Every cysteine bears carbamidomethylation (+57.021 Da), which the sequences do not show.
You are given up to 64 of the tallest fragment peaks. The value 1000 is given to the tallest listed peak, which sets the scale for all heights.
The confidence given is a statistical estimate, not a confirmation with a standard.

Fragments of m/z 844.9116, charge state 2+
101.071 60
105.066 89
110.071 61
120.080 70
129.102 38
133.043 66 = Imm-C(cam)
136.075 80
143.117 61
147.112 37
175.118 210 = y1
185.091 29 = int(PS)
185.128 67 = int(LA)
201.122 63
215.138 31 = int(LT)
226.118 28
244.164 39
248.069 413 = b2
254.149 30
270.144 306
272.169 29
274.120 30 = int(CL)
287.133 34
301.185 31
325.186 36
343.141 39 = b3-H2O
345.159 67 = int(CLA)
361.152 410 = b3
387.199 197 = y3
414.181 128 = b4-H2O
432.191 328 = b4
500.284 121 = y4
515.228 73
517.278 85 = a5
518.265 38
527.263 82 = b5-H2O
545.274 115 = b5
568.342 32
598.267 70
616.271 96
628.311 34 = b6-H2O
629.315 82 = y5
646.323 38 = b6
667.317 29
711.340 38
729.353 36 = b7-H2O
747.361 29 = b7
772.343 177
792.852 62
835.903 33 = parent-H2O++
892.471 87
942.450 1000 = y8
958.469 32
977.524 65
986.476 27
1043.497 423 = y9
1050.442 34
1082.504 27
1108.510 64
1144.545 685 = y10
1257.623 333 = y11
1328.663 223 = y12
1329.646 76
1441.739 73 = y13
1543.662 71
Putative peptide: SCLALTTPSEELPDR 99%
Formula: C70H117N19O27S
Calculated monoisotopic mass: 1687.8087 Da
Mass error: -0.0 ppm
Intensity explained: 71%
Bonds covered: 10 of 14
Taxon: Homo sapiens
Order not shown by the fragments: S1-C2, P8-E10, P13-D14

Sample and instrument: The sample analysed here came from Homo sapiens. Conditions of this sample: material: colorectal tissue, microdissected cells (FFPE); clinical group: cancer. Ion dissociation was performed by HCD.